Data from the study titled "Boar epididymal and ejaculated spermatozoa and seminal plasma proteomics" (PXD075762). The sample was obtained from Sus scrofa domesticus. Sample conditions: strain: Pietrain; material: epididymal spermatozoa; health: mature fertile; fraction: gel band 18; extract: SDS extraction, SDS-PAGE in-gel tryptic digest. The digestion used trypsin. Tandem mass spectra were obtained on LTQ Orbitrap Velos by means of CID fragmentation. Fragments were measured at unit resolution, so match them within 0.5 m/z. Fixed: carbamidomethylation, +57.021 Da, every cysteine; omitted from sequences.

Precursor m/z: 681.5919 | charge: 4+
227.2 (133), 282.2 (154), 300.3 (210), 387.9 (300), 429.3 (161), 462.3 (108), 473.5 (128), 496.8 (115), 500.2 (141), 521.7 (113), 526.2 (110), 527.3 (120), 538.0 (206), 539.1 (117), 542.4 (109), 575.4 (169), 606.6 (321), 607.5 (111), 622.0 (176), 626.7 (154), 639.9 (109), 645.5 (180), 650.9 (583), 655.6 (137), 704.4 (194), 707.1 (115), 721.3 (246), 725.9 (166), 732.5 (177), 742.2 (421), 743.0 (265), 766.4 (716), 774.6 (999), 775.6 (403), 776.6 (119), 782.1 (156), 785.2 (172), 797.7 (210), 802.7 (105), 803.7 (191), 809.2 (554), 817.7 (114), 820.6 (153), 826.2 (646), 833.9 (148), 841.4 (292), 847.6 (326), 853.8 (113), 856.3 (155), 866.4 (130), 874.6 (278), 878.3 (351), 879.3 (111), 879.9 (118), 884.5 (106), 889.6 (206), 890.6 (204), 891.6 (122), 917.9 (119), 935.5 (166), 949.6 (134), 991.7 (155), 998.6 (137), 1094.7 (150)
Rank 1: SPDEALENIYKLM[Oxidation]EGKDPATTGVTK (almost certain, 99%)
Monoisotopic mass: 2722.3371 Da | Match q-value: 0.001 | Protein: Tubulin polymerization promoting protein family member 2 (TPPP2, A0A8D0QLY7) | Protein's organism: Sus scrofa | Neutral mass: 2722.338 Da | Order taken from the database: S1-P2, L6-E7, N8-I9, Y10-K11, L12-E14, G15-K16, P18-A19, T20-K25
Ions assigned: 606.6 y6, 774.6 y8 +PA, 387.9 y8 2+, 889.6 y9 +D, 538.0 y11 2+ +GK, 732.5 y14 2+ +LM[Oxidation]E, 878.3 y16 2+ +YK, 991.7 y18 2+ +NI, 809.2 y22 3+, 847.6 y23 3+ +D, 300.3 b3 +SPD, 429.3 b4 +E, 500.2 b5 +A, 650.9 b17 3+, 282.2 b3-H2O, 742.2 y20 3+ or b7, 607.5 y6 13C, 775.6 y8 13C